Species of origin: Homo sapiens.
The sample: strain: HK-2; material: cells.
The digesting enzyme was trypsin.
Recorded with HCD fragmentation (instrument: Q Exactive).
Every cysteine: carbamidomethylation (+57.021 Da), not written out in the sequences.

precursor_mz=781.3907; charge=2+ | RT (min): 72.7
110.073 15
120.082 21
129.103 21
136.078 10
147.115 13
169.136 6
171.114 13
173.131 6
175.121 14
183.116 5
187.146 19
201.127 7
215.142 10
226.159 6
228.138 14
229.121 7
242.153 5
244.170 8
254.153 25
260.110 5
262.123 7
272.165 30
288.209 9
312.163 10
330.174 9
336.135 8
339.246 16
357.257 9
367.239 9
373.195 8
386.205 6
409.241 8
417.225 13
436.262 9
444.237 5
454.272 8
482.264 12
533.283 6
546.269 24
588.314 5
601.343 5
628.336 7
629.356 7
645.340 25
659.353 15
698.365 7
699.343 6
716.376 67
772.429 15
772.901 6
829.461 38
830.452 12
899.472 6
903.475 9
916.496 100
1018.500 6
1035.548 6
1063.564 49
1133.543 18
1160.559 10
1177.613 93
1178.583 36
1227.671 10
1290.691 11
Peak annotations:
mz,ion
175.121,y_1
588.314,y_5
659.353,y_6
772.429,y_7
903.475,y_8
1018.500,y_9
1133.543,y_10
229.121,b_2
330.174,b_3
312.163,b_3-H2O
201.127,a_2
Suggested sequence: LDTVDDMLANDIAR
Confidence: probable
Elemental formula: C64H108N18O25S | Theoretical neutral mass: 1560.7454 Da | Precursor mass error: +13.7 ppm | Protein: EH domain-containing protein 1 (EHD1, Q9H4M9) | Species: Homo sapiens | Order not shown by the fragments: L1-D2, N10-A13